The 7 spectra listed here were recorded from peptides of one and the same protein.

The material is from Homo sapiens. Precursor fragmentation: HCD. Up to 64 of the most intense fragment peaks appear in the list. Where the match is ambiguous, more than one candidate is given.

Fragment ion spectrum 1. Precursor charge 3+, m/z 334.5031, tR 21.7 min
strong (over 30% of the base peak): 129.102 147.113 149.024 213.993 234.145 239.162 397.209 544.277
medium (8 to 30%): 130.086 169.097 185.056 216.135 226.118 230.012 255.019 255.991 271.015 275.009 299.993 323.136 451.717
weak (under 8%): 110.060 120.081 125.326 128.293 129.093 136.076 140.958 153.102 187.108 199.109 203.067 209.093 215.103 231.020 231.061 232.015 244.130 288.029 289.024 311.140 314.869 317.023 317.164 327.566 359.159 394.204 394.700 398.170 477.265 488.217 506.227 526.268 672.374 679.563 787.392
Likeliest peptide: VDDKFYSK
Posterior probability: 99%
Not ruled out: -
Interpreted peaks: 120.081 -> Imm-F; 129.102 -> y1-18; 130.086 -> y1-17; 136.076 -> Imm-Y; 147.113 -> y1; 187.108 -> a2; 199.109 -> y3^2; 215.103 -> b2; 216.135 -> y2-18; 234.145 -> y2; 359.159 -> internal DDK; 394.204 -> y6^2; 397.209 -> y3; 398.170 -> internal FYS; 451.717 -> y7^2; 506.227 -> internal DDKF; 526.268 -> y4-18; 544.277 -> y4; 672.374 -> y5; 787.392 -> y6

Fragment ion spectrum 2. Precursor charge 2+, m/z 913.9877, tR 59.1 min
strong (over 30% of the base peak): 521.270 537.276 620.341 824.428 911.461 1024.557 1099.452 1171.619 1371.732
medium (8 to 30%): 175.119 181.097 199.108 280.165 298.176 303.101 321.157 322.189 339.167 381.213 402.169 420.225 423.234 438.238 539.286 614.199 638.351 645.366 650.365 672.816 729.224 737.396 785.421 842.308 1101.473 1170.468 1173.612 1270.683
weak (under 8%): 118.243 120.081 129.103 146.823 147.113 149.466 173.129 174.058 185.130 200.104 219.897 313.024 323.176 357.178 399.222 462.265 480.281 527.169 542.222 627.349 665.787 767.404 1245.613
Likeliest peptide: SAPTVTVFISSSLNTFR
Posterior probability: 99%
Not ruled out: -
Interpreted peaks: 120.081 -> Imm-F; 175.119 -> y1; 181.097 -> internal PT-18; 199.108 -> internal PT; 280.165 -> internal PTV-18; 298.176 -> internal PTV; 322.189 -> y2; 339.167 -> b4-18; 357.178 -> b4; 399.222 -> internal PTVT; 423.234 -> y3; 438.238 -> b5-18; 537.276 -> y4; 539.286 -> b6-18; 638.351 -> b7-18; 645.366 -> internal PTVTVF; 650.365 -> y5; 737.396 -> y6; 785.421 -> b8-18; 824.428 -> y7; 911.461 -> y8; 1171.619 -> y10; 1270.683 -> y11; 1371.732 -> y12

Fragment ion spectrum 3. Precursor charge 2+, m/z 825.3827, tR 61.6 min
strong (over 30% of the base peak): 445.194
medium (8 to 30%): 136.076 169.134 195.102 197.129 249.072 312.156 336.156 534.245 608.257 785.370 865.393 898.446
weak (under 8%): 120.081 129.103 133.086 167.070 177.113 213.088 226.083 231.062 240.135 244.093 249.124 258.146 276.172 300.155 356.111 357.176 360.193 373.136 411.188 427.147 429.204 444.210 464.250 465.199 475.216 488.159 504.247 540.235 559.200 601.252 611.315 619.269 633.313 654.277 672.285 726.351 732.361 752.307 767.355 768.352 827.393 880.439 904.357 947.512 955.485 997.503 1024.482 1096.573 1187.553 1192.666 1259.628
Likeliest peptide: LDQEDALLGSYPVDD
Posterior probability: 99%
Not ruled out: -
Interpreted peaks: 136.076 -> Imm-Y; 169.134 -> internal PV-28; 197.129 -> internal PV; 231.062 -> y2-18; 240.135 -> internal LGS-18; 244.093 -> internal DQ; 249.072 -> y2; 258.146 -> internal LGS; 300.155 -> internal DAL; 312.156 -> internal PVD; 357.176 -> b3; 360.193 -> internal YPV; 373.136 -> internal DQE; 445.194 -> y4; 475.216 -> internal YPVD; 488.159 -> internal DQED; 601.252 -> b5; 608.257 -> y5; 654.277 -> b6-18; 672.285 -> b6; 752.307 -> y7; 767.355 -> b7-18; 785.370 -> b7; 865.393 -> y8; 880.439 -> b8-18; 898.446 -> b8; 955.485 -> b9; 1187.553 -> b11-18

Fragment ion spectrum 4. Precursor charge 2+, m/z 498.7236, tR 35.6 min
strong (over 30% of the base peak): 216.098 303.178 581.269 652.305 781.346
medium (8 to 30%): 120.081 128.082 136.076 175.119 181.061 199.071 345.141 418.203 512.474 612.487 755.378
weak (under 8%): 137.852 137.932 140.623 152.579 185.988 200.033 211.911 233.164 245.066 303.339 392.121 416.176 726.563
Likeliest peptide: SQEAYDQR
Posterior probability: 99%
Not ruled out: -
Interpreted peaks: 136.076 -> Imm-Y; 175.119 -> y1; 199.071 -> b2-17; 216.098 -> b2; 303.178 -> y2; 345.141 -> b3; 416.176 -> b4; 418.203 -> y3; 581.269 -> y4; 652.305 -> y5; 781.346 -> y6

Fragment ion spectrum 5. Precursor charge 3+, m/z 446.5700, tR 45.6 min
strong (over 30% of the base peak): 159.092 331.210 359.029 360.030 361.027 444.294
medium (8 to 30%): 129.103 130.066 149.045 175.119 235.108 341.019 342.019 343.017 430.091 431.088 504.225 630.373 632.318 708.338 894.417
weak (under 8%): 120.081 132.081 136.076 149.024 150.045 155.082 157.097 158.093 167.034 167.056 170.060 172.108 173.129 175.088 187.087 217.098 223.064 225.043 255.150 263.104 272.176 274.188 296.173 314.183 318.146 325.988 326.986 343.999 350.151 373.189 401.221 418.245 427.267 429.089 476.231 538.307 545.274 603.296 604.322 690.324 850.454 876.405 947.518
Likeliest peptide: DFKPGYWIGVR
Posterior probability: 90%
Not ruled out: -
Interpreted peaks: 120.081 -> Imm-F; 129.103 -> internal GV-28; 136.076 -> Imm-Y; 155.082 -> internal PG; 157.097 -> internal GV; 158.093 -> y1-17; 159.092 -> Imm-W; 175.119 -> y1; 235.108 -> a2; 263.104 -> b2; 274.188 -> y2; 314.183 -> y3-17; 318.146 -> internal PGY; 331.210 -> y3; 350.151 -> internal YW; 373.189 -> b3-18; 427.267 -> y4-17; 444.294 -> y4; 504.225 -> internal PGYW; 538.307 -> y9^2; 545.274 -> b5; 630.373 -> y5; 690.324 -> b6-18; 708.338 -> b6; 850.454 -> y7; 876.405 -> b7-18; 894.417 -> b7; 947.518 -> y8

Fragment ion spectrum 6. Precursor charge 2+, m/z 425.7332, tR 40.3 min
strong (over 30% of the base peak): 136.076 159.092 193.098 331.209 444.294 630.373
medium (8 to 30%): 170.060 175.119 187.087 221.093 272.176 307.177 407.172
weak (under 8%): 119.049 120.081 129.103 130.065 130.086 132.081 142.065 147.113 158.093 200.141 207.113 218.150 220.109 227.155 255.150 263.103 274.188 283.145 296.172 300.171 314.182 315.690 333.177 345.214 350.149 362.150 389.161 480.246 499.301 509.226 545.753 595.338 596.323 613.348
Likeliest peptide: GYWIGVR
Posterior probability: 98%
Not ruled out: -
Interpreted peaks: 136.076 -> Imm-Y; 158.093 -> y1-17; 159.092 -> Imm-W; 175.119 -> y1; 193.098 -> a2; 221.093 -> b2; 272.176 -> internal WI-28; 274.188 -> y2; 300.171 -> internal WI; 307.177 -> y5-17^2; 314.182 -> y3-17; 315.690 -> y5^2; 331.209 -> y3; 350.149 -> internal YW; 389.161 -> b3-18; 407.172 -> b3; 444.294 -> y4; 613.348 -> y5-17; 630.373 -> y5

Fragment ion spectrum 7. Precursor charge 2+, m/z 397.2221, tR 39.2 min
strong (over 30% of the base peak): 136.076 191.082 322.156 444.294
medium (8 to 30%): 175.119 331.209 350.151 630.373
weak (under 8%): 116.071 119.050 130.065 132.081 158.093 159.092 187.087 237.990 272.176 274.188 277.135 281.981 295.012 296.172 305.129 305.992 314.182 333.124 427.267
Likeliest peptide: YWIGVR
Posterior probability: 99%
Not ruled out: -
Interpreted peaks: 136.076 -> Imm-Y; 158.093 -> y1-17; 159.092 -> Imm-W; 175.119 -> y1; 274.188 -> y2; 314.182 -> y3-17; 322.156 -> a2; 331.209 -> y3; 350.151 -> b2; 427.267 -> y4-17; 444.294 -> y4; 630.373 -> y5

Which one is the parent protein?
Tubulin-folding cofactor B (TBCB, Q99426).

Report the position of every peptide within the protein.
SAPTVTVFISSSLNTFR (7-23), VDDKFYSK (59-66), LDQEDALLGSYPVDD (67-81), SQEAYDQR (110-117), DFKPGYWIGVR (186-196), GYWIGVR (190-196), YWIGVR (191-196).

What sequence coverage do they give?
In residues: 59 of 244, or 24%.